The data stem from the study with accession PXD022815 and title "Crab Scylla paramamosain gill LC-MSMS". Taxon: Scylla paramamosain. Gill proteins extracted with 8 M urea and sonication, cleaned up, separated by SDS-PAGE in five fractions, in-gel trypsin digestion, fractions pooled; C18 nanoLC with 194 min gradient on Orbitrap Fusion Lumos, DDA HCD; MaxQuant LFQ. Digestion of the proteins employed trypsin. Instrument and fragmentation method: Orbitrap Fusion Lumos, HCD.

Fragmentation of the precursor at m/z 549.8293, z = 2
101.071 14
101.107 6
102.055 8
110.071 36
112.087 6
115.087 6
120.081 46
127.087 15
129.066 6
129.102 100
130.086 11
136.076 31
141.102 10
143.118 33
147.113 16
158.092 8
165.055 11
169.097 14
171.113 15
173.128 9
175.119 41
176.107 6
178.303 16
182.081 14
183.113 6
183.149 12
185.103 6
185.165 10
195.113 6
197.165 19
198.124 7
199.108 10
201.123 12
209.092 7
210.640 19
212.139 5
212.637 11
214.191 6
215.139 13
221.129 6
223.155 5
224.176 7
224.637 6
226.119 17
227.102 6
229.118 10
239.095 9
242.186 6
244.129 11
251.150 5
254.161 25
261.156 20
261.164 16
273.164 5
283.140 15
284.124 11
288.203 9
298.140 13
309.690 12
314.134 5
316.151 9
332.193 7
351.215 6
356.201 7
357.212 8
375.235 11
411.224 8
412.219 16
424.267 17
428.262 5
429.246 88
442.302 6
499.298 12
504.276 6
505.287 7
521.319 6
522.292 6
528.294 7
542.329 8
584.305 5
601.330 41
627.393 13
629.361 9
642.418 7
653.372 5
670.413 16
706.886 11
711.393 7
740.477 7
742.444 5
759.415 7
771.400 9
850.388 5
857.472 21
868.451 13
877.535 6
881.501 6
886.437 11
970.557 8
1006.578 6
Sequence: KIDISLPANK
Conf.: near certain, 99%
Theoretical neutral mass: 1097.6445 Da; Error: -0.4 ppm; Backbone bonds with an ion: 9 of 9; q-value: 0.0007; Protein's organism: Scylla paramamosain; Observed mass: 1097.644 Da; Order taken from the database: none
Marked peaks: 147.113 y_1 | 261.156 y_2 | 332.193 y_3 | 429.246 y_4 | 542.329 y_5 | 629.361 y_6 | 742.444 y_7 | 857.472 y_8 | 970.557 y_9 | 242.186 b_2 | 357.212 b_3 | 670.413 b_6 | 129.102 y_1-H2O | 130.086 y_1-NH3 | 244.129 y_2-NH3 | 412.219 y_4-NH3 | 224.176 b_2-H2O | 375.235 b_7-H2O++ | 101.107 a_1 | 214.191 a_2 | 642.418 a_6 | 283.140 int. PAN | 298.140 int. DIS-H2O | 316.151 int. DIS